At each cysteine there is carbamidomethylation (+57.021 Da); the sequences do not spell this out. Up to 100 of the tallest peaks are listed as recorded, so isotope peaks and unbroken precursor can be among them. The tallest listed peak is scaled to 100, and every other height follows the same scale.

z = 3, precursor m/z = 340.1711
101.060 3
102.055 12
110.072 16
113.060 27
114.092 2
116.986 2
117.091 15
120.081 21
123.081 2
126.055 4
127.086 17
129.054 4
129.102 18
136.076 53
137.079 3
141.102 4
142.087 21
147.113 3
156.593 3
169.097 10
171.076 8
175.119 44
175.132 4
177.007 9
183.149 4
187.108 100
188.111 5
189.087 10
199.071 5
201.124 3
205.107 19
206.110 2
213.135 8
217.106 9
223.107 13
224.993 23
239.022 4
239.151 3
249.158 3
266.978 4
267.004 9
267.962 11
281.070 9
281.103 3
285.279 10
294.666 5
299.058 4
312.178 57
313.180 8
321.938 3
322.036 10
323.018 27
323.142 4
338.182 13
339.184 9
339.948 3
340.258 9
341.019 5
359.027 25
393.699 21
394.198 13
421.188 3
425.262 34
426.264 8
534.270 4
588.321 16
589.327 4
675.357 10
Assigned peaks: 175.12 y1, 312.18 y2, 156.59 y2++, 425.26 y3, 213.14 y3++, 588.32 y4, 294.67 y4++, 675.36 y5, 338.18 y5++, 393.70 y6-H2O++, 187.11 a2, 102.06 imm E, 110.07 imm H, 136.08 imm Y, 137.08 imm Y 13C, 188.11 a2 13C, 313.18 y2 13C, 394.20 y6-H2O++ 13C, 426.26 y3 13C, 589.33 y4 13C
Rank 1: DVESYIHR
Est. probability: 0.98
Elemental formula: C44H67N13O15 | Theoretical neutral mass: 1017.4880 Da | Precursor mass error: +3.4 ppm | Share of listed intensity explained: 50% | Backbone bonds with an ion: 5 of 7 | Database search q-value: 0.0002

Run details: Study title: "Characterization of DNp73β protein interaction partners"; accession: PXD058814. Sample species: Homo sapiens. Sample conditions: strain: Saos-2; material: cells; extract: co-immunoprecipitate. The protease used was trypsin. Setup: Q Exactive HF, HCD.